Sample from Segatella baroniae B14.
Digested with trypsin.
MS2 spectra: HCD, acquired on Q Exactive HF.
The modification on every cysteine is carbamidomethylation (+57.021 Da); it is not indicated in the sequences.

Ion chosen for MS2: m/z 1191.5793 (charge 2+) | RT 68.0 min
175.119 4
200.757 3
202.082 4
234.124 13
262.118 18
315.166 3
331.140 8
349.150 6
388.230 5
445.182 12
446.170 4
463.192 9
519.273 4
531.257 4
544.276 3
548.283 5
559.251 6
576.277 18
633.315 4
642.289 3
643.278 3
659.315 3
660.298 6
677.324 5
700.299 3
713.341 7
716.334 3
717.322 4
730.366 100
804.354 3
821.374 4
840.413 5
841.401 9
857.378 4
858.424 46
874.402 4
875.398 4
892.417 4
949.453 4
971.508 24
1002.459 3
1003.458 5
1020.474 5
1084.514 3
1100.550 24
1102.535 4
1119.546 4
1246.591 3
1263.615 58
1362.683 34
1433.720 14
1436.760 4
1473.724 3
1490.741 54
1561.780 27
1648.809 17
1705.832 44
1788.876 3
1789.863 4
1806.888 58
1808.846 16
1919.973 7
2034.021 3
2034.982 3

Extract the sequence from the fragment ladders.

Neutral mass 2381.144 Da (precursor m/z 1191.5793, 2+).

The y series goes from the C-terminus, and its starting value is water plus a proton (19.018):
y1 175.119: +156.101 = R
y3 388.230: +213.111 = a gap that could be G + R, or N + V
y4 519.273: +131.043 = M
y5 633.315: +114.042 = N
y6 730.366: +97.051 = P
y7 858.424: +128.058 = Q
y8 971.508: +113.084 = L/I
y9 1100.550: +129.042 = E
y10 1263.615: +163.065 = Y
y11 1362.683: +99.068 = V
y12 1433.720: +71.037 = A
y13 1490.741: +57.021 = G
y14 1561.780: +71.039 = A
y15 1648.809: +87.029 = S
y16 1705.832: +57.023 = G
y17 1806.888: +101.056 = T
y18 1919.973: +113.085 = L/I
y19 2034.021: +114.048 = N
Beyond the last y ion, up to the whole peptide (MH+): 348.13 = unidentified residues

b ladder, starting at 1.007 for a proton, read from the N-terminus:
b2 262.118: +261.111 = a gap that could be F + N
b3 349.150: +87.032 = S
b4 463.192: +114.042 = N
b5 576.277: +113.085 = L/I
b6 677.324: +101.047 = T
b8 821.374: +144.050 = a gap that could be G + S
b9 892.417: +71.043 = A
b(n) 1020.474: +128.057 = a gap that could be Q, or A + G
b(n) 1119.546: +99.072 = V

Reading, N- to C-terminus: (261.111 Da)SNLTGSAGAVYELQPNM(213.111 Da)R (unresolved stretches are given as masses). Each L may be isoleucine.

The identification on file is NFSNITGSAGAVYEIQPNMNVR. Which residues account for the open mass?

261.111 Da is NF, whose residues add up to 261.111.
213.111 Da is NV, whose residues add up to 213.111.
Whole peptide: calculated 2381.143 Da, measured 2381.144.

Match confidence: almost certain
Peak annotations: 175.119 -> y1, 388.230 -> y3, 519.273 -> y4, 633.315 -> y5, 730.366 -> y6, 858.424 -> y7, 971.508 -> y8, 1100.550 -> y9, 1263.615 -> y10, 1362.683 -> y11, 1433.720 -> y12, 1490.741 -> y13, 1561.780 -> y14, 1648.809 -> y15, 1705.832 -> y16, 1806.888 -> y17, 1919.973 -> y18, 2034.021 -> y19, 262.118 -> b2, 349.150 -> b3, 463.192 -> b4, 576.277 -> b5, 677.324 -> b6, 821.374 -> b8, 892.417 -> b9, 1020.474 -> b11, 1119.546 -> b12, 713.341 -> y6-17, 841.401 -> y7-17, 1246.591 -> y10-17, 1473.724 -> y13-17, 1788.876 -> y17-18, 1789.863 -> y17-17, 331.140 -> b3-18, 445.182 -> b4-18, 446.170 -> b4-17, 559.251 -> b5-17, 659.315 -> b6-18, 660.298 -> b6-17, 716.334 -> b7-18, 717.322 -> b7-17, 804.354 -> b8-17, 874.402 -> b9-18, 1002.459 -> b11-18, 234.124 -> a2, 548.283 -> a5, 202.082 -> SN internal, 315.166 -> SNI internal, 875.398 -> b9-18+i